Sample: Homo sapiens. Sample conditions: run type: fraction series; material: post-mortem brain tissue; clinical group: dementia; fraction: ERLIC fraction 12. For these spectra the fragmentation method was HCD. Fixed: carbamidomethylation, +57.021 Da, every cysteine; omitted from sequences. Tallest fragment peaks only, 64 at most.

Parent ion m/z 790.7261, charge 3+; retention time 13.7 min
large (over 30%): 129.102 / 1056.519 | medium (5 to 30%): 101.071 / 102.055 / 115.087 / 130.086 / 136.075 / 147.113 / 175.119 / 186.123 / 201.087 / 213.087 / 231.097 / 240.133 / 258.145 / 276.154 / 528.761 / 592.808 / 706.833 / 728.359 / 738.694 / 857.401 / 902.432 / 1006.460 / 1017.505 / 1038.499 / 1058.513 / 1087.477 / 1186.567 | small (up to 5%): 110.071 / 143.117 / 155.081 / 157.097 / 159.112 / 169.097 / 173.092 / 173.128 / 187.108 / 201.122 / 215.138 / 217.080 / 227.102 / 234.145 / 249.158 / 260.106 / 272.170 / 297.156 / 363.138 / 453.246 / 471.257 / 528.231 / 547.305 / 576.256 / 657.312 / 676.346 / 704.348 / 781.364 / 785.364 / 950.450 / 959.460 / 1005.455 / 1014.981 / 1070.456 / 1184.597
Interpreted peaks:
129.102	a(2)
1056.519	y(10)
186.123	a(3)
147.113	y(1)
130.086	y(1)-NH3
102.055	immonium E
528.761	y(10)++
258.145	y(2)-H2O
231.097	ET internal
276.154	y(2)
592.808	y(11)++
902.432	y(8)
213.087	ET-H2O internal
738.694	y(21)+++
1038.499	y(10)-H2O
857.401	b(9)
1186.567	b(12)
1006.460	y(19)-NH3++
1087.477	b(11)
201.087	AE internal
728.359	b(8)
1184.597	y(11)
959.460	y(9)
676.346	y(6)
157.097	b(2)
155.081	PG internal
1014.981	y(19)++
547.305	y(5)
657.312	b(7)
471.257	b(5)
201.122	TV internal
215.138	TL internal
950.450	y(18)++
227.102	PE internal
173.128	TV-CO internal
173.092	AE-CO internal
1070.456	b(11)-NH3
453.246	b(5)-H2O
Candidate sequences:
#1 GVGKEDAAEETVKPGPEEGTLEK: 99%
Modifications: none | Molecular formula: C100H164N26O40 | Backbone bonds with an ion: 15 of 22 | Protein's organism: Homo sapiens